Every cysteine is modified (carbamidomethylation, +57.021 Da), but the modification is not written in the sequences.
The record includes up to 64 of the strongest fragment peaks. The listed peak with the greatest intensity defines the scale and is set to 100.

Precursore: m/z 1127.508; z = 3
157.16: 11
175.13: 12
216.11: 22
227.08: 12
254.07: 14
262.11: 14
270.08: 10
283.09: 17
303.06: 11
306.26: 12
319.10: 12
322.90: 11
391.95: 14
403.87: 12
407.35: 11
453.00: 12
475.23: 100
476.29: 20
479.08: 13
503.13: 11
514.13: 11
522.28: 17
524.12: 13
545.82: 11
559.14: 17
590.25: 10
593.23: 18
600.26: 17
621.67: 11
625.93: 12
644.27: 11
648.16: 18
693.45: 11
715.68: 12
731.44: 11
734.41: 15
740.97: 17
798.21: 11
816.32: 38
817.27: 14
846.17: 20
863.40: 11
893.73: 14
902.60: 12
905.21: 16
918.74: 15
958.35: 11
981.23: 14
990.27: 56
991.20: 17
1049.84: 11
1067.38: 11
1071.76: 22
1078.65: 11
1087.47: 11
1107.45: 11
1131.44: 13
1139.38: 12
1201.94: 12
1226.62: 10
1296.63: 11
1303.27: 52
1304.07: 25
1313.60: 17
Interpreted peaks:
175.13 y1
262.11 y2
319.10 y3
475.23 y5
590.25 y6
816.32 y8
990.27 y10
1226.62 y12
1313.60 y13
981.23 y19²⁺
254.07 b3-NH3
1087.47 b12-NH3
476.29 y5 isotope
817.27 y8 isotope
991.20 y10 isotope
Potential peptides:
* AAQSAFSIPSSGGGSGGPYGSQDSVHSSPEDGVGSR with an M+1 precursor [0.75]
* AAQSAFSIPSSGGGSGGPYGSQ[+0.9840]DSVHSSPEDGVGSR [0.10]

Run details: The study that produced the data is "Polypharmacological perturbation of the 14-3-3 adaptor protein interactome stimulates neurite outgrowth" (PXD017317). Origin (species): Rattus norvegicus. Protease for the digest: trypsin. Which instrument? Orbitrap Fusion. MS2 resolution: low (0.5 m/z tolerance).